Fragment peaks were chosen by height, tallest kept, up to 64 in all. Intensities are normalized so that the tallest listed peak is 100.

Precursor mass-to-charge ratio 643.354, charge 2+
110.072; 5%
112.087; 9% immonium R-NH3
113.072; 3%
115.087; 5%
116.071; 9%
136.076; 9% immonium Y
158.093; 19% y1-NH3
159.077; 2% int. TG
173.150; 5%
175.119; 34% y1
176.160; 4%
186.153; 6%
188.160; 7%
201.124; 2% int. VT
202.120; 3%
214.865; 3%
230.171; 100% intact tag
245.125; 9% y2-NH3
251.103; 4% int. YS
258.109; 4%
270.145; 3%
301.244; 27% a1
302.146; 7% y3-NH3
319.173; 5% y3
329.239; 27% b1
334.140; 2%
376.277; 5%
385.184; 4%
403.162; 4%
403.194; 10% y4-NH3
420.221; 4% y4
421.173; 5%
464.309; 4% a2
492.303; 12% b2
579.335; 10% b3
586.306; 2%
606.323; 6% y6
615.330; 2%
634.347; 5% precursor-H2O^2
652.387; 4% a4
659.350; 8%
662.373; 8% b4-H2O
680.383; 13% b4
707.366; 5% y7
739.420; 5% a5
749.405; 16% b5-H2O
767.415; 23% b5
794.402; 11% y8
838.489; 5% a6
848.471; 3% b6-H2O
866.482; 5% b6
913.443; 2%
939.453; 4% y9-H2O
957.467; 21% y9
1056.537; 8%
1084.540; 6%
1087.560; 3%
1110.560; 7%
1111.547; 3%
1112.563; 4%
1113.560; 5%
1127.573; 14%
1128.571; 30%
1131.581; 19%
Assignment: [TMT6plex]-VYSTSVTGSR
Confidence in the match: 99%
Modified residues: a TMT 6/10/11-plex tag on the N-terminus | Molecular formula: C52[13C]4H93N14[15N]O19 | Share of listed intensity explained: 69% | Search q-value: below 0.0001 | Protein match: SH3 domain-binding glutamic acid-rich-like protein 3 (Sh3bgrl3, Q91VW3) | Organism: Mus musculus

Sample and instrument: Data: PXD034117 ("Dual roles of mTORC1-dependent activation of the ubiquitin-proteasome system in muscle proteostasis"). This sample is of Mus musculus origin. Sample conditions: material: skeletal muscle. Enzymatic digestion was performed using trypsin. Acquired on Q Exactive HF.